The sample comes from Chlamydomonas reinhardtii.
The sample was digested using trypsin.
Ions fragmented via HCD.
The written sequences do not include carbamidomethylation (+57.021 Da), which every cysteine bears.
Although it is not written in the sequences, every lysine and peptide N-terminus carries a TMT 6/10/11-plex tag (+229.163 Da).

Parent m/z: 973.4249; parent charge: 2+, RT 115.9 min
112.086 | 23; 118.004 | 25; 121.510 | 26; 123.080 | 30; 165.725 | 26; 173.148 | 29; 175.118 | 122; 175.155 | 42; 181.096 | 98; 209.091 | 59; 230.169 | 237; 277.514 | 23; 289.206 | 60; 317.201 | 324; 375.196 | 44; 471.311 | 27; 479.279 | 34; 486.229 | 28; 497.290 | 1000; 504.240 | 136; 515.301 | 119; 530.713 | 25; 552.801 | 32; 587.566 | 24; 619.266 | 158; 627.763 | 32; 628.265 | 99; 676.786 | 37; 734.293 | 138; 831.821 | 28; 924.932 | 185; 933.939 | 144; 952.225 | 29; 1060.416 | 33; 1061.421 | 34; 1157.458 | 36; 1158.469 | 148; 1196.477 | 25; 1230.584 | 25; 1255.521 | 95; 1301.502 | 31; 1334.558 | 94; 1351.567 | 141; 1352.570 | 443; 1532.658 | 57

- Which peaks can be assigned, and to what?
  112.086 imm R-NH3; 175.118 y1; 230.169 cleaved tag; 289.206 a1; 317.201 b1; 375.196 y3; 486.229 y4-H2O; 497.290 b3-H3PO4; 504.240 y4; 530.713 y10^2; 619.266 y5; 627.763 y12^2; 734.293 y6; 1060.416 y10; 1061.421 y10 13C; 1157.458 y11; 1351.567 y13

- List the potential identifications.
  1. SPT(ph)PPPGPGDDDEAER (98%)

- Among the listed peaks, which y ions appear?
  y1, y3, y4, y5, y6, y10, y11, y12 and y13.

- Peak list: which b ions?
  b1.

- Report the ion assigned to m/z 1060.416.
  The peak at m/z 1060.416 comes from y10, that is, the last 10 residues (GPGDDDEAER), charge 1+.

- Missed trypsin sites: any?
  Missed cleavages: none.